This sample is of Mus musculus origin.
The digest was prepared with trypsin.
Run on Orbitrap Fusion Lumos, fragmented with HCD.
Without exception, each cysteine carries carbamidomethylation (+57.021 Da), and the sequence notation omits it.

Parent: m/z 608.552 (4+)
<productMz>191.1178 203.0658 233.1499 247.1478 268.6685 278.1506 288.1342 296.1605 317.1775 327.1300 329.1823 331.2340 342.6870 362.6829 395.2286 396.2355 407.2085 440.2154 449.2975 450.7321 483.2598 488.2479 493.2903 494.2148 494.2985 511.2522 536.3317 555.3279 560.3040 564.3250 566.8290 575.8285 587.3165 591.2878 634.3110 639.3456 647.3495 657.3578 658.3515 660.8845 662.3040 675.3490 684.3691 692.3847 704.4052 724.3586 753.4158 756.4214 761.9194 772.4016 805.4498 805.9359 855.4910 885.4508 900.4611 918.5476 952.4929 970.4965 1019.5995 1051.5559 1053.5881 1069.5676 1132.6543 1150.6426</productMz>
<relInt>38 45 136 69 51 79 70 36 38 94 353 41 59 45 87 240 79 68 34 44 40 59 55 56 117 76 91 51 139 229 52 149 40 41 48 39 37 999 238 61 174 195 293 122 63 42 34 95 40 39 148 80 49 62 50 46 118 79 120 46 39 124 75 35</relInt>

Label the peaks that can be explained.
m/z 555.3279: y5
m/z 692.3847: y6 +H
m/z 918.5476: y8 +LI
m/z 1019.5995: y9 +T
m/z 660.8845: y12²⁺ +STL
m/z 704.4052: y13²⁺ +S
m/z 761.9194: y14²⁺ +D
m/z 885.4508: y16²⁺ +CS
m/z 494.2148: b4
m/z 662.3040: b6 +PA
m/z 396.2355: b4-H3PO4
m/z 493.2903: b5-H3PO4
m/z 247.1478: b5-H3PO4²⁺
m/z 564.3250: b6-H3PO4
m/z 724.3586: b7-H3PO4
m/z 362.6829: b7-H3PO4²⁺
m/z 634.3110: a6

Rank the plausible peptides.
RGLS[Phospho]PACSDSSTLTLIHSALHK
How sure: 99%